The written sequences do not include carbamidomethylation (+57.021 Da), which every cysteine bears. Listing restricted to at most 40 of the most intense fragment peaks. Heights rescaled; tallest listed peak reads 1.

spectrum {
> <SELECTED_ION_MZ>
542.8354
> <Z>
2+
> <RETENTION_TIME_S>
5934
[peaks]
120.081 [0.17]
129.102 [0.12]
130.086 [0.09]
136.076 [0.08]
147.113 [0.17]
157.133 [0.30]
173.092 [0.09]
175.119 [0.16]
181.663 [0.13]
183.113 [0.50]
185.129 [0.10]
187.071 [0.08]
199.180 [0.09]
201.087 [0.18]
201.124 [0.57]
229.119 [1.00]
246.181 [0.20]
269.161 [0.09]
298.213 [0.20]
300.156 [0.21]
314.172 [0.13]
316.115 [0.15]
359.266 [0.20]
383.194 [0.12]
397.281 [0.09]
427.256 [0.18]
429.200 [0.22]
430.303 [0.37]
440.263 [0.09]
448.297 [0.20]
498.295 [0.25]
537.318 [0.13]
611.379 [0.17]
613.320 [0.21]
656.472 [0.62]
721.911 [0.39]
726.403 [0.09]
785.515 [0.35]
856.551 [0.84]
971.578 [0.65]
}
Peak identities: 147.113 = y1 | 246.181 = y2 | 359.266 = y3 | 430.303 = y4 | 656.472 = y6 | 785.515 = y7 | 856.551 = y8 | 971.578 = y9 | 229.119 = b2 | 300.156 = b3 | 429.200 = b4 | 726.403 = b7 | 129.102 = y1-H2O | 130.086 = y1-NH3 | 201.124 = a2 | 157.133 = int LA-CO | 173.092 = int AE-CO | 185.129 = int LA | 187.071 = int DA | 201.087 = int AE | 298.213 = int ILA | 314.172 = int AEI | 316.115 = int DAE | 397.281 = int LALV | 427.256 = int AEIL
First choice: LDAEILALVK 0.99
Monoisotopic mass: 1083.6540 Da
Precursor mass error: +2.1 ppm
Intensity explained: 72%
Bond coverage: 8 of 9
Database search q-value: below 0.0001
Organism: Mycobacterium tuberculosis
Measured neutral mass: 1083.656 Da
Residues whose order the peaks leave open: none

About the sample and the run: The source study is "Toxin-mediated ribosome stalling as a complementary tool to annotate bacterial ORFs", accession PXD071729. Sample organism: Mycobacterium tuberculosis H37Rv. Proteolysis: trypsin. Measurements were performed with Orbitrap Eclipse as the instrument.